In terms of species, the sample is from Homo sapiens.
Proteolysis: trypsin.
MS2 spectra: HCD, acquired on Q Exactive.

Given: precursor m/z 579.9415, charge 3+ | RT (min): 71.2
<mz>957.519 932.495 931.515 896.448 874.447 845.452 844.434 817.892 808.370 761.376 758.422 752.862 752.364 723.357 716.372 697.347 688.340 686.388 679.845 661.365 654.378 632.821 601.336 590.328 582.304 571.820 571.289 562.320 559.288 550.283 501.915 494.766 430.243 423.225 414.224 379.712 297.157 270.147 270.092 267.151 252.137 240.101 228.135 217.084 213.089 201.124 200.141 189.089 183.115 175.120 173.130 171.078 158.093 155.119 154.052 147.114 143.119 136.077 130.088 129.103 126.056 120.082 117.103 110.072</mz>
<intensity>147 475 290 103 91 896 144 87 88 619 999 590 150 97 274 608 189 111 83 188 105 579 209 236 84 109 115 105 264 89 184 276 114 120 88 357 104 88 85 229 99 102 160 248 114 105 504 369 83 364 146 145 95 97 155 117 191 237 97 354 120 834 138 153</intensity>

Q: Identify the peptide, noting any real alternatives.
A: SEQEFQ(+0.98)EQLESARR
Confidence: confident, 98%

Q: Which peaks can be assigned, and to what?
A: {"175.120": "y1", "430.243": "y7²⁺", "494.766": "y8²⁺", "559.288": "y9²⁺", "632.821": "y10²⁺", "697.347": "y11²⁺", "761.376": "y12²⁺", "217.084": "b2", "158.093": "y1-NH3", "550.283": "y9-H2O²⁺", "688.340": "y11-H2O²⁺", "752.364": "y12-H2O²⁺", "752.862": "y12-NH3²⁺", "189.089": "a2", "120.082": "imm F"}

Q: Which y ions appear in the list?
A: y1, y7, y8, y9, y10, y11 and y12.